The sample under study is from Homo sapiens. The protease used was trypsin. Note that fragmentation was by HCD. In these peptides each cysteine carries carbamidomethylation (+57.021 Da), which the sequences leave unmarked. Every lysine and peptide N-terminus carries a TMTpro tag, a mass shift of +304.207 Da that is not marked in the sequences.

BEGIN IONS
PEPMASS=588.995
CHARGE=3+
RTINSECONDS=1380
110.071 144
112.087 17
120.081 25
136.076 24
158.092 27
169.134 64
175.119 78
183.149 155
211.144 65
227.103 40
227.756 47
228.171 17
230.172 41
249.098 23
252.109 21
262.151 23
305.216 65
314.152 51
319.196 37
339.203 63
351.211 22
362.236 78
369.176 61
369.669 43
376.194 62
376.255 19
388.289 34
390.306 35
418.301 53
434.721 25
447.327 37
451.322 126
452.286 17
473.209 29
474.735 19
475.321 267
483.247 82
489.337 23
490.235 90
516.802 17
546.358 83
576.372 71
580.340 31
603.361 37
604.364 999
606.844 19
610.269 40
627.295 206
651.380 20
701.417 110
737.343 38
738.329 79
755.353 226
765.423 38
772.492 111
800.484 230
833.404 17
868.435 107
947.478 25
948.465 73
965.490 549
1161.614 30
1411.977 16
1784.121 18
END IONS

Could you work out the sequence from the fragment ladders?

The precursor has m/z 588.995 and charge 3+, which gives a neutral mass of 1763.963 Da.

y series | from C-terminus | start H2O + H+ (19.018):
y1 175.119: +156.101 = R
y2 262.151: +87.032 = S
y? 376.194: +114.043 = a mass that would fit N, or G + G
y? 490.235: +114.041 = N
y? 627.295: +137.060 = H
y? 755.353: +128.058 = Q
y? 868.435: +113.082 = L/I
y? 965.490: +97.055 = P
y? 1161.614: +196.124 = a gap, perhaps P + V
Intact peptide (MH+) less the final y ion: 603.36 = a gap, perhaps L/I + W, after taking off the terminal +304.21

b ions in order from the N-terminus, measured from a proton (1.007):
b1 362.236: +361.229 = G with the terminal +304.21
b2 475.321: +113.085 = L/I
b3 604.364: +129.043 = E
b4 701.417: +97.053 = P
b5 800.484: +99.067 = V

So far the sequence reads GLEPVPLQHN[gap 114.043]SR, with masses in place of the unread parts. Each L may be isoleucine.

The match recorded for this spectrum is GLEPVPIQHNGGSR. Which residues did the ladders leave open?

114.043 = GG (calculated 114.043)
The peptide's calculated mass is 1763.960 Da.

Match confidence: 0.99
Fragment annotation: Imm-H at 110.071 | Imm-R-NH3 at 112.087 | y1-NH3 at 158.092 | y1 at 175.119 | internal PI-CO at 183.149 | internal PI at 211.144 | internal EP at 227.103 | internal HN at 252.109 | y2 at 262.151 | tag ion at 305.216 | y6(2+) at 314.152 | internal PIQ at 339.203 | b1 at 362.236 | y7-H2O(2+) at 369.176 | y7-NH3(2+) at 369.669 | y4 at 376.194 | y8(2+) at 434.721 | a2 at 447.327 | y5-NH3 at 473.209 | y9-NH3(2+) at 474.735 | b2 at 475.321 | y9(2+) at 483.247 | y5 at 490.235 | a3 at 576.372 | b3 at 604.364 | y6-NH3 at 610.269 | y6 at 627.295 | b4 at 701.417 | y7-H2O at 737.343 | y7-NH3 at 738.329 | y7 at 755.353 | a5 at 772.492 | b5 at 800.484 | y8 at 868.435 | y9-H2O at 947.478 | y9-NH3 at 948.465 | y9 at 965.490 | y11 at 1161.614